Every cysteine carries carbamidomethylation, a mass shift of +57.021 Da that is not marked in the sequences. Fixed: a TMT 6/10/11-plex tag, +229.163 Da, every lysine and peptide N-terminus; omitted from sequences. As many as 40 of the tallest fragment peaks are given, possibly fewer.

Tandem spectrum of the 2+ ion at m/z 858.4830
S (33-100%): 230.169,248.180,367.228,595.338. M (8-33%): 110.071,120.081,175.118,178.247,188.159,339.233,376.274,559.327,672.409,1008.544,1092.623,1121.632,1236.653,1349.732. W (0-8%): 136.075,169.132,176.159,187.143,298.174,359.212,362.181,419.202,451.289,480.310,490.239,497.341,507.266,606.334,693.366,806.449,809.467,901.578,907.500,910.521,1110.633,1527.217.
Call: HIN(+0.98)LTTLSVAGGFR 0.99
Mass error: -3.2 ppm
Bonds covered: 10 of 13
Protein match: GPI inositol-deacylase (Pgap1, Q3UUQ7)
Order not shown by the fragments: A10-F13
Identified fragments: y1 175.118, y5 507.266, y6 606.334, y7 693.366, y8 806.449, y9 907.500, y10 1008.544, y11 1121.632, y12 1236.653, y13 1349.732, b1 367.228, b2 480.310, b3 595.338, b5 809.467, b6 910.521, b8 1110.633, y3-NH3 362.181, y4-NH3 419.202, y5-NH3 490.239, b8-H2O 1092.623, a1 339.233, Imm-H 110.071, Imm-F 120.081, intact tag 230.169

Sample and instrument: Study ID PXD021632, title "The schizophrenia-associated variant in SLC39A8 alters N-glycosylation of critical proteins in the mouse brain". The sample derives from Mus musculus. Sample details: material: cerebral cortex; time: adult; extract: N-glycopeptides (HILIC and multi-lectin enrichment, PNGase F deglycosylated); fraction: 14. Digestion of the proteins employed trypsin. Note that the data were acquired on Orbitrap Fusion Lumos with HCD fragmentation.